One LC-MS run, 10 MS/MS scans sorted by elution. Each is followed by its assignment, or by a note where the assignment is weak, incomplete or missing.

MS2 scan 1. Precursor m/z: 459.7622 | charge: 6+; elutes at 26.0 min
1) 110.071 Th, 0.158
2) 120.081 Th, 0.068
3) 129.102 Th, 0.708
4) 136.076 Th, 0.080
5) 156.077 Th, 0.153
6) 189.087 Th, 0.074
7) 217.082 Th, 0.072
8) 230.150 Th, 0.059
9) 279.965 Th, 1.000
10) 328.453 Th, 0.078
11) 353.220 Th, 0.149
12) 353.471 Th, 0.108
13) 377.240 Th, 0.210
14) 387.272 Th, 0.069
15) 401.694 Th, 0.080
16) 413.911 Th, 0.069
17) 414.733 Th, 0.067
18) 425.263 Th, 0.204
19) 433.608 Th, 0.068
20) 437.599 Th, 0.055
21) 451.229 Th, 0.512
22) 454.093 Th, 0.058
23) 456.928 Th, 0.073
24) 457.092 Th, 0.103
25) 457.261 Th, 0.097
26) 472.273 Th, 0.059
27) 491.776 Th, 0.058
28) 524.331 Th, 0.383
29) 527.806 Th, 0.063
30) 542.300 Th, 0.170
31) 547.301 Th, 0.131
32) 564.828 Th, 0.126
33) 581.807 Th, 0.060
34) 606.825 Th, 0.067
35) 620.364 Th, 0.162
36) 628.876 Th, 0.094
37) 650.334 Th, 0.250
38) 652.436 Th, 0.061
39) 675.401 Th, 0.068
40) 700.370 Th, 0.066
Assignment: KTTTRRIVDGKVVSETNDTKVLRH
Probability correct: 0.99
Identified fragments:
y1: 156.077
y3: 425.263
y4: 524.331
y6(2+): 377.240
y8(2+): 491.776
y9(2+): 542.300
y10(2+): 606.825
y11(2+): 650.334
b2: 230.150
b10(2+): 564.828
b11(2+): 628.876
b9-17(2+): 527.806
b11-17(2+): 620.364
p-17(6+): 456.928
H immonium: 110.071
p-17(6+) isotope: 457.092
p-17(6+) 2nd isotope: 457.261

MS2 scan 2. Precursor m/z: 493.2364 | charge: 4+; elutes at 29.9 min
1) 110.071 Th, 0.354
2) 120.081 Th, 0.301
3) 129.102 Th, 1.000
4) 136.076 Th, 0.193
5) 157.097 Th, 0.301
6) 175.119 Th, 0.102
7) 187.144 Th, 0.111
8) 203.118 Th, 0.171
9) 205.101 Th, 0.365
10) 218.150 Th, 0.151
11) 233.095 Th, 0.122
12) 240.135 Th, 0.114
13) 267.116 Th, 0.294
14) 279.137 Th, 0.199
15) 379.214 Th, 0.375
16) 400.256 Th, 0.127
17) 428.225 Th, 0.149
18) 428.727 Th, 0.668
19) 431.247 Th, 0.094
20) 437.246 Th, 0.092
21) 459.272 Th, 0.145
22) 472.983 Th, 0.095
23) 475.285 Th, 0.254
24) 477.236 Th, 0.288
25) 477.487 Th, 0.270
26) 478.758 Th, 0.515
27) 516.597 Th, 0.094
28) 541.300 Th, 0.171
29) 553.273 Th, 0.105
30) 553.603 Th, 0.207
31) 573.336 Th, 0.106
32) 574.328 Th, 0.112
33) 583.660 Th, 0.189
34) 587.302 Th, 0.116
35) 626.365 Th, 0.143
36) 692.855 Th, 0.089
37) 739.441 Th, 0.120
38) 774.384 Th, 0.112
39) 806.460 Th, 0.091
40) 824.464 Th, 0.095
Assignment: M(ox)FQYDSTHGKFHGTVKA
Probability correct: 0.90
Identified fragments:
y2: 218.150
y5: 475.285
y10(2+): 541.300
y13(2+): 692.855
y14(2+): 774.384
y14(3+): 516.597
y4-18: 400.256
a2: 267.116
p-64(4+): 477.236
H immonium: 110.071
F immonium: 120.081
Y immonium: 136.076
p-64(4+) isotope: 477.487

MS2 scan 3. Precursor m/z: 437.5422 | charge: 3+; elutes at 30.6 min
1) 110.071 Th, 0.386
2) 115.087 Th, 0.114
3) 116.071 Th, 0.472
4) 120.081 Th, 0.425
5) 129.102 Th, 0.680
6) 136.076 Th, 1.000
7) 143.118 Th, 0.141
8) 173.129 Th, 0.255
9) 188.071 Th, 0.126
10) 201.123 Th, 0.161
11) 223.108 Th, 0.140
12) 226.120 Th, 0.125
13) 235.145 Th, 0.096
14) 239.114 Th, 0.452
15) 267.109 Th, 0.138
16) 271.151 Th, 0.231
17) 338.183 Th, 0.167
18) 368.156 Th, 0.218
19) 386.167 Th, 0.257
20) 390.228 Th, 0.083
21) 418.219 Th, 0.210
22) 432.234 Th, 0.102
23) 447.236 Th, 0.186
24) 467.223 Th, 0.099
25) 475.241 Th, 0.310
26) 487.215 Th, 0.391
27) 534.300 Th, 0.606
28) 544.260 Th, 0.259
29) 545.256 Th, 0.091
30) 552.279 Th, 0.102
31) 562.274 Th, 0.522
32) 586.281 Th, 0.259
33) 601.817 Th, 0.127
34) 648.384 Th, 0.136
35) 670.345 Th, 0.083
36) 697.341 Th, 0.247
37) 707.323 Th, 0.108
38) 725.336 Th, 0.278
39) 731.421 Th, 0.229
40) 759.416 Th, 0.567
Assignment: RNFGSYVTHET
Probability correct: 0.99
Identified fragments:
y3: 386.167
y4: 487.215
y5: 586.281
b2: 271.151
b3: 418.219
b4: 475.241
b5: 562.274
b6: 725.336
y3-18: 368.156
b5-18: 544.260
b6-18: 707.323
a3: 390.228
a6: 697.341
int VT-28: 173.129
int VT: 201.123
int TH: 239.114
int HE: 267.109
int VTH: 338.183
int VTHE: 467.223
H immonium: 110.071
F immonium: 120.081
Y immonium: 136.076

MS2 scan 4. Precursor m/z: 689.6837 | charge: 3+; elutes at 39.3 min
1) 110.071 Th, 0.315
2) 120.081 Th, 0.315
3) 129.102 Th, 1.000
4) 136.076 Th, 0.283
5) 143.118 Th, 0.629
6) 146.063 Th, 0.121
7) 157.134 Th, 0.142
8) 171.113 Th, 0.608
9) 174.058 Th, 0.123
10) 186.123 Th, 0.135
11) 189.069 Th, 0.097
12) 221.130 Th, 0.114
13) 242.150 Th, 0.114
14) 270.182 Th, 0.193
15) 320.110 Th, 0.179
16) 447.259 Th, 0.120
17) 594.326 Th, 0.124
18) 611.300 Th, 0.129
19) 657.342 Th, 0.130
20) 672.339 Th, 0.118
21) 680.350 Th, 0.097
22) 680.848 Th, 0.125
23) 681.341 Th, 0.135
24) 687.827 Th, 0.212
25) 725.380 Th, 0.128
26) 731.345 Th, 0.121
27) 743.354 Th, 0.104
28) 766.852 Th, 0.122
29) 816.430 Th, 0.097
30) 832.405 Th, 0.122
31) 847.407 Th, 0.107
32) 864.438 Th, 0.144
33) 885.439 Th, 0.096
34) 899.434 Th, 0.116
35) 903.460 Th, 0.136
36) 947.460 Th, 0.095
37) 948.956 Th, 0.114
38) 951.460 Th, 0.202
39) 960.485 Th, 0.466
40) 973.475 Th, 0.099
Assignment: AVVANQYKQNPEMFKQTA
Probability correct: 0.90
Identified fragments:
y4: 447.259
y5: 594.326
y8: 951.460
y15(2+): 899.434
y16(2+): 948.956
b2: 171.113
b3: 270.182
a2: 143.118
F immonium: 120.081
Y immonium: 136.076

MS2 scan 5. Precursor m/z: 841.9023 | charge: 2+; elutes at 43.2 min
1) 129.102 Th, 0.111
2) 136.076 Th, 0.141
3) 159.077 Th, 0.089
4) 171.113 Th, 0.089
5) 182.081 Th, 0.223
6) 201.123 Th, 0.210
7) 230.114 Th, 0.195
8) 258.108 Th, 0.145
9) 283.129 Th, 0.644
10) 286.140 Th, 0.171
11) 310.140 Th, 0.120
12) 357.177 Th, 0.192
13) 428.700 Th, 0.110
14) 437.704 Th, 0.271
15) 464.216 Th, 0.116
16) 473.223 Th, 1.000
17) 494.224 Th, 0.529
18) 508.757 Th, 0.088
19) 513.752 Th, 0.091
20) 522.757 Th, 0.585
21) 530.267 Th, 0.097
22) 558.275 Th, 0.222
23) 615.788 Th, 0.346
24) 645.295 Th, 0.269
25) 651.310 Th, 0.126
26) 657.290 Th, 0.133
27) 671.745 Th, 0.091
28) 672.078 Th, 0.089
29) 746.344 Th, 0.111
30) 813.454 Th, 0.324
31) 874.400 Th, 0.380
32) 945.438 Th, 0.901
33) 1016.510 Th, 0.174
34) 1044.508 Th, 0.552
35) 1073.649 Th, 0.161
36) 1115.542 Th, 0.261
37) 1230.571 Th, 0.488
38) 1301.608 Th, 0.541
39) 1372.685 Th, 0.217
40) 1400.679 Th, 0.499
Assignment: RSGSAADTQAVADAVTY
Probability correct: 0.99
Identified fragments:
y1: 182.081
y2: 283.129
b6: 530.267
b7: 645.295
b8: 746.344
b9: 874.400
b9(2+): 437.704
b10: 945.438
b10(2+): 473.223
b11: 1044.508
b11(2+): 522.757
b12: 1115.542
b12(2+): 558.275
b13: 1230.571
b13(2+): 615.788
b14: 1301.608
b14(2+): 651.310
b15: 1400.679
b9-18(2+): 428.700
b10-18(2+): 464.216
b11-18(2+): 513.752
a11: 1016.510
a15: 1372.685
int SA: 159.077
int AV: 171.113
int VT: 201.123
int TQ: 230.114
int AAD: 258.108
int VAD: 286.140
int AVAD: 357.177
Y immonium: 136.076

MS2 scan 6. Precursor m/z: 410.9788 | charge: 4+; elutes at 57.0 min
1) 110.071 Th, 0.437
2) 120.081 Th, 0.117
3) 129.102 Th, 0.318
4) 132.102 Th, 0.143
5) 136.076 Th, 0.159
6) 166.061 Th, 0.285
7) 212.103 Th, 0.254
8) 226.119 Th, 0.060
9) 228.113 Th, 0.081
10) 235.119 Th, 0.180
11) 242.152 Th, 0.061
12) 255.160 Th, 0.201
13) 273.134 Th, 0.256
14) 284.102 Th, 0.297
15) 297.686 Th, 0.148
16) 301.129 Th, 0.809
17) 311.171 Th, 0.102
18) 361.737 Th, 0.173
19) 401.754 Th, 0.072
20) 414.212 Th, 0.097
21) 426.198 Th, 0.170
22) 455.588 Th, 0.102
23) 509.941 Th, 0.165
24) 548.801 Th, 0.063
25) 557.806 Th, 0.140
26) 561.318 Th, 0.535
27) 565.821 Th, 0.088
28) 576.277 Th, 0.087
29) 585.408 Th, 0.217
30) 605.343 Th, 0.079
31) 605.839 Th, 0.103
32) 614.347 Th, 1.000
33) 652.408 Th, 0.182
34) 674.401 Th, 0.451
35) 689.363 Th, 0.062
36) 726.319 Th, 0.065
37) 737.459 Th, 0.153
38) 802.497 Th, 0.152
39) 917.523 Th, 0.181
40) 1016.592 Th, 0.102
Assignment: IYHPNVDKLGRICL
Probability correct: 0.99
Identified fragments:
y1: 132.102
y5: 561.318
y6: 674.401
y7: 802.497
y7(2+): 401.754
y8: 917.523
y9: 1016.592
y10(2+): 565.821
y11(2+): 614.347
y12(3+): 455.588
y13(3+): 509.941
b3: 414.212
y11-18(2+): 605.343
y11-17(2+): 605.839
int PN: 212.103
int HP: 235.119
int YH-28: 273.134
int YH: 301.129
int PNV: 311.171
int PNVD: 426.198
H immonium: 110.071
Y immonium: 136.076

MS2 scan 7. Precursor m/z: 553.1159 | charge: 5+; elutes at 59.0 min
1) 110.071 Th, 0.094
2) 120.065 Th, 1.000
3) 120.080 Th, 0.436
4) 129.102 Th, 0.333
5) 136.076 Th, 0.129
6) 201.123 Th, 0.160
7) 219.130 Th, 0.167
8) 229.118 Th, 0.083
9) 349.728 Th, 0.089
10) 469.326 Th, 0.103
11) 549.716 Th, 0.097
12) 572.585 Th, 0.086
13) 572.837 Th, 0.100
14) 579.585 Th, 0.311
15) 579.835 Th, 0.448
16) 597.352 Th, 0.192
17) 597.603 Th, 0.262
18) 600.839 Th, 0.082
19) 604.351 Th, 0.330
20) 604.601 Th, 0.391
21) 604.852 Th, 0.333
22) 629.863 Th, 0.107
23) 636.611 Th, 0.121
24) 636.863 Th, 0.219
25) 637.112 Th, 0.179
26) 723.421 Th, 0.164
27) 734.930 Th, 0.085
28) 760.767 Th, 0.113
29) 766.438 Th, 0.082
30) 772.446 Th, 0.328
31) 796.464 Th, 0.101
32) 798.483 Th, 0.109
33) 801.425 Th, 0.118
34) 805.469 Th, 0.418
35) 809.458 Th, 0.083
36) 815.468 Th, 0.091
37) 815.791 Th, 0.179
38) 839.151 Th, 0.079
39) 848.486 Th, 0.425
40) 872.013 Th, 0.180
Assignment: RALKAWSVARLSQKFPKAEFVEVT
Probability correct: 0.90
Identified fragments:
y1: 120.065
b4: 469.326
b14(2+): 798.483
b15(2+): 872.013
b19(3+): 723.421
b20(3+): 772.446
b21(3+): 805.469
b22(3+): 848.486
y2-18: 201.123
p-17(5+): 549.716
int VE: 229.118
F immonium: 120.080

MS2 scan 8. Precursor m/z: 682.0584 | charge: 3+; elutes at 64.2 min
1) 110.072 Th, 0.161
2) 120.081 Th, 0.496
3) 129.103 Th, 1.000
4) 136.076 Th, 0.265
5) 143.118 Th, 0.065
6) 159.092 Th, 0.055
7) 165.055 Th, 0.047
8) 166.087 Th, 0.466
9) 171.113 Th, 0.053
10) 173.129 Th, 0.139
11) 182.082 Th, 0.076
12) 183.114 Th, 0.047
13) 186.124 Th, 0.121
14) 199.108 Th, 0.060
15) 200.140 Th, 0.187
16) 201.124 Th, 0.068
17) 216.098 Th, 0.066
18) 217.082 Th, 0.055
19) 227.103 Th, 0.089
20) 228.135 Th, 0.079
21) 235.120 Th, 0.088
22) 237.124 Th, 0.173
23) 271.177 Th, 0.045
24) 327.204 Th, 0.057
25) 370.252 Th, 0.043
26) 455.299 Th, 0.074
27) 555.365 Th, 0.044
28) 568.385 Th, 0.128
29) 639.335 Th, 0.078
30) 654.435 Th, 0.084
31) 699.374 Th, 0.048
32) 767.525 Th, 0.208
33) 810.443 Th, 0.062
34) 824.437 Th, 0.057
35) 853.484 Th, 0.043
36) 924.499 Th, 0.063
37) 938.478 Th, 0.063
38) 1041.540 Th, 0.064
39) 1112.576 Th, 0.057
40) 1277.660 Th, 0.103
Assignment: AKAVGKVIPELNGKLTGMAF
Probability correct: 0.45
Other contenders: AKAVGKVLPELNGKLTGMAF, 0.45
These differ only by I and L, which have the same mass.
Identified fragments (first sequence):
y1: 166.087
y2: 237.124
y8: 824.437
y9: 938.478
y12: 1277.660
y12(2+): 639.335
b2: 200.140
b3: 271.177
b6: 555.365
b7: 654.435
b2-17: 183.114
int AVG: 228.135
F immonium: 120.081

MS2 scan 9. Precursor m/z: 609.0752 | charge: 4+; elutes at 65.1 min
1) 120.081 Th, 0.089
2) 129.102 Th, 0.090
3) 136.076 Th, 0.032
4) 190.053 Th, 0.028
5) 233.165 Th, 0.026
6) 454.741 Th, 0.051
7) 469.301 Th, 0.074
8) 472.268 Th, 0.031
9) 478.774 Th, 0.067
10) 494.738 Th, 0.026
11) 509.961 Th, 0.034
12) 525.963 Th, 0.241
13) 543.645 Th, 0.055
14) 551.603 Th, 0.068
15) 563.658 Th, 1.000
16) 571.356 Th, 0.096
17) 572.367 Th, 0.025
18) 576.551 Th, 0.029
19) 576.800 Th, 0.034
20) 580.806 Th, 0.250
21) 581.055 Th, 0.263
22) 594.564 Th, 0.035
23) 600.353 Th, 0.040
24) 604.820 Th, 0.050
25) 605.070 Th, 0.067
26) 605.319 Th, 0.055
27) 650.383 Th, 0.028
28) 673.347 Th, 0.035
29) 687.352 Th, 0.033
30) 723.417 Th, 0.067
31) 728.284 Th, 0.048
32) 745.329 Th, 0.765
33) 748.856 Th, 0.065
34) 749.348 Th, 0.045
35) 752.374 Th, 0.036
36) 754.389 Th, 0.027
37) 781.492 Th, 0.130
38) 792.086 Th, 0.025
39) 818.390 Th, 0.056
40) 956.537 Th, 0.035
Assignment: RQECLDSRFVFDRPLPVSRL
Probability correct: 0.90
Identified fragments:
y5: 571.356
y7: 781.492
y8(2+): 469.301
y10(2+): 600.353
y12(2+): 723.417
y14(3+): 563.658
b6: 745.329
b8(2+): 494.738
b12(2+): 748.856
b13(3+): 551.603
b13-17(2+): 818.390
p-17(4+): 604.820
F immonium: 120.081
p-17(4+) isotope: 605.070
p-17(4+) 2nd isotope: 605.319

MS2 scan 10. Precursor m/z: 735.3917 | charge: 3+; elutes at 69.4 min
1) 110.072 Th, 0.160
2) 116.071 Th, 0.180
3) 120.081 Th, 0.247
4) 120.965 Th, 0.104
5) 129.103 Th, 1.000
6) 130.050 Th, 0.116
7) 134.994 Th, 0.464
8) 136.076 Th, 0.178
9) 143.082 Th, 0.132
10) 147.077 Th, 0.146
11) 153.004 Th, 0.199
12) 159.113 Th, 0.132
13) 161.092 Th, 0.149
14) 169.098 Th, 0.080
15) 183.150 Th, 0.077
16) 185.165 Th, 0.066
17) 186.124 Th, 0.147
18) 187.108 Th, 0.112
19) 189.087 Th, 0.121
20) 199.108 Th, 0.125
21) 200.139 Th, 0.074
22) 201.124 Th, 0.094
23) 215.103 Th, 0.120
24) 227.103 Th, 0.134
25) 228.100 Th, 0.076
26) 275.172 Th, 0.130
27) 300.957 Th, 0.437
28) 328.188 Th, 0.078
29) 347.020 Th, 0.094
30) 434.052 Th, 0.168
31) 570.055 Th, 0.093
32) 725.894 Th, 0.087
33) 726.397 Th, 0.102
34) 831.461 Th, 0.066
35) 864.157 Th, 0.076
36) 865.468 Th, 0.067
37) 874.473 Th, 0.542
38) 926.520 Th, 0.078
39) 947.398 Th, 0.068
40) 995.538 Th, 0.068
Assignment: VDLEPTVIDEVRTGTYRQL
Probability correct: 0.60
Identified fragments:
y12(2+): 725.894
y15(2+): 874.473
y17(2+): 995.538
b2: 215.103
b3: 328.188
y15-18(2+): 865.468
a2: 187.108
Y immonium: 136.076
y12(2+) isotope: 726.397

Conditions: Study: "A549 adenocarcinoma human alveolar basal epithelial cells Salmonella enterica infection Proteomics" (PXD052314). Organisms in this study: Escherichia coli and Homo sapiens. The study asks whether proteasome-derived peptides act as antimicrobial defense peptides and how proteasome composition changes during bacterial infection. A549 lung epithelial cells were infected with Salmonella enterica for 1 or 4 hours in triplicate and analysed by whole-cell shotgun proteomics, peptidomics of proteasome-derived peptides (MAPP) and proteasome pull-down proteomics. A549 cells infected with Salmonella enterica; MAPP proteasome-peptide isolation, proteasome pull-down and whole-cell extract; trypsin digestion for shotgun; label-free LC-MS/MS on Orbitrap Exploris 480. Sample conditions: strain: A549; material: cells. Enzyme: none (no digestion step). Instrument: Orbitrap Exploris 480 (fragmentation by HCD).